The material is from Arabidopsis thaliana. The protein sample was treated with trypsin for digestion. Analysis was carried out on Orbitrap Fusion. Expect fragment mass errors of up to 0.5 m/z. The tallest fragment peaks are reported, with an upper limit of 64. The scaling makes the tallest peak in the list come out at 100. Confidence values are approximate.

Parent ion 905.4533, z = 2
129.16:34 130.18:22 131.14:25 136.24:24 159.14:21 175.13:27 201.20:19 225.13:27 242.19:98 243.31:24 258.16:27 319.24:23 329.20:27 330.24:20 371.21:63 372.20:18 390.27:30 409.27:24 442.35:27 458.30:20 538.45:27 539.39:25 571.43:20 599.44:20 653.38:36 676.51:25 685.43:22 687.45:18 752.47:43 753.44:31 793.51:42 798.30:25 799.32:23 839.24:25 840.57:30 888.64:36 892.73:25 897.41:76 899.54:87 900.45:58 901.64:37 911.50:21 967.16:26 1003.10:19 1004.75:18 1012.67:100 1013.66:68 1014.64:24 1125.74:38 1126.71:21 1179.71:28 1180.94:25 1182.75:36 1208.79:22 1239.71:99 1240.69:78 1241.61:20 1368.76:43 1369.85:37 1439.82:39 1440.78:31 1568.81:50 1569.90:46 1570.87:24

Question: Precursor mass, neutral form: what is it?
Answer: M = (m/z − 1.00728) × 2 = 1808.892 Da.

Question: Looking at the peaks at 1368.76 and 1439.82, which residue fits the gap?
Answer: Delta = 71.06; match: alanine (A) (residue mass 71.04).

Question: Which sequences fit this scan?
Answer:
1) IQEAEGGILFVDEAYR [99%]

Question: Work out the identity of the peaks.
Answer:
ion	m/z
immonium Y	136.24
y1	175.13
b2-NH3	225.13
b2	242.19
b3	371.21
b3 iso1	372.20
y3	409.27
b4	442.35
y4	538.45
b5	571.43
y5	653.38
b7	685.43
y6	752.47
y7	899.54
y7 iso1	900.45
b9	911.50
y8	1012.67
y8 iso1	1013.66
y9	1125.74
y9 iso1	1126.71
y10	1182.75
y11	1239.71
y11 iso1	1240.69
y12	1368.76
y12 iso1	1369.85
y13	1439.82
y13 iso1	1440.78
y14	1568.81
y14 iso1	1569.90

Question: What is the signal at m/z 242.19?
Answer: For m/z 242.19, the assignment is b2: the first 2 residues (IQ), charge 1+.

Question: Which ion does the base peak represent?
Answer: mz=1012.67; ion=y8; description=the last 8 residues (LFVDEAYR), charge 1+

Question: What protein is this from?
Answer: AAA-type ATPase family protein / ankyrin repeat family protein (At3g24530, Q9C5C7), residues 304 to 319 (shared; other genes: 2).

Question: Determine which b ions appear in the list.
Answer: b2, b3, b4, b5, b7 and b9.